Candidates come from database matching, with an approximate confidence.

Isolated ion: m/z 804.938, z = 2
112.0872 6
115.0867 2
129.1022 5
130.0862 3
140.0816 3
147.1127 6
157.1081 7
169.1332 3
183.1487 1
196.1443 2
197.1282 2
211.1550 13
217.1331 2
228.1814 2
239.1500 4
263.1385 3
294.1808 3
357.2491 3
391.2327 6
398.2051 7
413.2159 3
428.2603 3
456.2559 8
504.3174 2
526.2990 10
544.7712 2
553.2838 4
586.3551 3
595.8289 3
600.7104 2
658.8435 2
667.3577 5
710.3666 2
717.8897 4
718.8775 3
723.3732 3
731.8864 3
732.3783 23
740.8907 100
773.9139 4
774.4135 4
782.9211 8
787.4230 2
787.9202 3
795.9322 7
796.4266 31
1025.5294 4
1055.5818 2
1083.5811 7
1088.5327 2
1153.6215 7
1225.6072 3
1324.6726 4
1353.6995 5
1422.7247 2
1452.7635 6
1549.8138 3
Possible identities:
1. RVAEGTQVLELPFK with a sodium ion in place of a proton (+21.982 Da) (unlocalised) - fairly confident, 90%
Protein match: Antithrombin-III (Serpinc1, P32261)
Location: 295-308
Neutral mass: 1607.861 Da
Peak labels: immonium R-NH3 = 112.0872; y1-H2O = 129.1022; y1-NH3 = 130.0862; y1 = 147.1127; a2 = 228.1814; b2-NH3 = 239.1500; y2 = 294.1808; y3 = 391.2327; a4 = 428.2603; b4 = 456.2559; y4 = 504.3174; b10-NH3^2+ = 544.7712; b10^2+ = 553.2838; y13-H2O^2+ = 717.8897; b13-NH3^2+ = 723.3732; b13^2+ = 731.8864; precursor-H2O^2+ = 795.9322; precursor-NH3^2+ = 796.4266; b10-NH3 = 1088.5327; y10 = 1153.6215; y12 = 1353.6995; y13 = 1452.7635

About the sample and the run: Source species: Mus musculus. Citrated plasma diluted, heparin affinity chromatography, 2 M NaCl eluate adsorbed on StrataClean beads, on-bead trypsin digestion, yeast enolase spike; nanoLC C18 2 h gradient, Q Exactive top10 data-dependent acquisition, Top3 label-free quantification. Conditions of this sample: strain: CD1; material: plasma; extract: heparin-bound fraction; health: normal pancreas. The enzyme used for digestion was trypsin. The instrument in this experiment was Q Exactive.